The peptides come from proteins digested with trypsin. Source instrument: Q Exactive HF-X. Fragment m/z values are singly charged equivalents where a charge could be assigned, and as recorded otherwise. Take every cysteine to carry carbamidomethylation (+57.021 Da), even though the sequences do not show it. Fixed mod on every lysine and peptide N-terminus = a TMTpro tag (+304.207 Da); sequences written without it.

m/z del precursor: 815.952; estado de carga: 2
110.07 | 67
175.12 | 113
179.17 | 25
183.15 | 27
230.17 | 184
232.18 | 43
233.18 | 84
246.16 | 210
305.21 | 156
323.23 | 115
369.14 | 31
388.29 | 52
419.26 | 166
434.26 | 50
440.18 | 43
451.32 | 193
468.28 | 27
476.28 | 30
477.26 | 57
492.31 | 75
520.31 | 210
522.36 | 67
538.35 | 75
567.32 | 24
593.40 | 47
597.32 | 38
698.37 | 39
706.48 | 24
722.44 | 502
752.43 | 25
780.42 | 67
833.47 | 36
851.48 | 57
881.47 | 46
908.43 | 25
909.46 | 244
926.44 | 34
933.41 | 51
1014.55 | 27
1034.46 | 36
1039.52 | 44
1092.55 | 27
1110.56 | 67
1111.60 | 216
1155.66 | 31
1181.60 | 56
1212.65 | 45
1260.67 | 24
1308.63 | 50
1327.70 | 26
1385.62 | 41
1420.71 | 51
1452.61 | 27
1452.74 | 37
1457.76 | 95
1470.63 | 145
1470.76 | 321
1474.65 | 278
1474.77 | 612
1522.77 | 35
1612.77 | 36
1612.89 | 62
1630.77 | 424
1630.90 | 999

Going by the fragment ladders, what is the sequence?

The precursor has m/z 815.952 and charge 2+, which gives a neutral mass of 1629.889 Da.

Stepping through the y ions from the C-terminus, beginning from water plus a proton (19.018):
y1 451.32: +432.30 = K(+304.21)
y2 538.35: +87.03 = S
y4 722.44: +184.09 = a gap consistent with P + S
y5 851.48: +129.04 = E
y6 1014.55: +163.07 = Y
y7 1111.60: +97.05 = P
y8 1212.65: +101.05 = T
Subtracting the last y ion from MH+: 418.25 = N with the terminal +304.21

b ions read from the N-terminal end; the starting point is a proton (1.007):
b1 419.26: +418.25 = N with the terminal +304.21
b2 520.31: +101.05 = T
b4 780.42: +260.11 = a gap consistent with L/I + M(+15.99), or P + Y
b5 909.46: +129.04 = E

Sequence with mass gaps: NTPYE[184.09]SK.

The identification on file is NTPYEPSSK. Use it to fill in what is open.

- PS: calculated 184.085, observed 184.09
The peptide's calculated mass is 1629.886 Da.

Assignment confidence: near certain, 99%
Peak labels: tag ion (305.21); b1 (419.26); y1 (451.32); a2 (492.31); b2 (520.31); y2 (538.35); y4 (722.44); a4 (752.43); b4 (780.42); y5-H2O (833.47); y5 (851.48); a5 (881.47); b5 (909.46); y6 (1014.55); y7 (1111.60); y8 (1212.65); precursor (1630.90)